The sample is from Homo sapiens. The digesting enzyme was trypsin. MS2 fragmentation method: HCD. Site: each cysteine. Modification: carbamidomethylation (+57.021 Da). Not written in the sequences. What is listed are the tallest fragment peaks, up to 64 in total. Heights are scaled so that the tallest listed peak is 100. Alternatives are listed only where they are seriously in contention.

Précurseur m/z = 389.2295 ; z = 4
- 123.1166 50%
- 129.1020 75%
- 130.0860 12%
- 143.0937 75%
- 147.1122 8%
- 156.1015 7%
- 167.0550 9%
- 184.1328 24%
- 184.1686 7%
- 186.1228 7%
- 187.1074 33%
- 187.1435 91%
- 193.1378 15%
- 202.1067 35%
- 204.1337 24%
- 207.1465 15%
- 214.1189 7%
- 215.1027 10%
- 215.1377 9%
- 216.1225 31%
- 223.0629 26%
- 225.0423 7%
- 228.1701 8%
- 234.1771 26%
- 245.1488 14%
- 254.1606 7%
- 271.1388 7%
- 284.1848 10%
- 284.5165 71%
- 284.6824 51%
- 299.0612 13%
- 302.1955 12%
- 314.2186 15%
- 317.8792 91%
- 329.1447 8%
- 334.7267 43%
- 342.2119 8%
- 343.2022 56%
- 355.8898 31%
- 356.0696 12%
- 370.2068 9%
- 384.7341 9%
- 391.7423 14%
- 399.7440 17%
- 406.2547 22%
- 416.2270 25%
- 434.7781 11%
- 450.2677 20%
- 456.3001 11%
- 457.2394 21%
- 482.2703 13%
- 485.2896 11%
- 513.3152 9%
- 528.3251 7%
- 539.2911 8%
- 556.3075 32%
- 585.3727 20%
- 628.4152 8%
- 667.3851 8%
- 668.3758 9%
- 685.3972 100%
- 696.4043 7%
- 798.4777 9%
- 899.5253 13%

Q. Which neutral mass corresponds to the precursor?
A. Neutral mass = 4 × (m/z − 1.00728) = 1552.889 Da.

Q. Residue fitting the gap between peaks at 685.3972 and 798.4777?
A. The step is 113.0805; leucine or isoleucine (L/I) has residue mass 113.0841 and matches it.

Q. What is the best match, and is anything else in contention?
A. VKGGVDVTLPRVEGK (prob. 99%)

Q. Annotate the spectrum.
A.
mz,ion
129.1020,y1-H2O
130.0860,y1-NH3
147.1122,y1
186.1228,y2-H2O
187.1074,y2-NH3
204.1337,y2
214.1189,int. GGV
228.1701,b2
314.2186,a4
329.1447,int. GGVD
342.2119,b4
343.2022,y6^2+
399.7440,y7^2+
450.2677,y8^2+
482.2703,int. PRVE
539.2911,int. PRVEG
556.3075,b6
667.3851,y6-H2O
668.3758,y6-NH3
685.3972,y6
798.4777,y7
899.5253,y8

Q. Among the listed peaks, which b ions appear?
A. b2, b4 and b6.

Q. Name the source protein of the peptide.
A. Neuroblast differentiation-associated protein AHNAK (AHNAK, Q09666), residues 583 to 597.

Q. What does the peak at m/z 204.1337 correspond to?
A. What appears at m/z 204.1337 is y2, namely the last 2 residues (GK), charge 1+.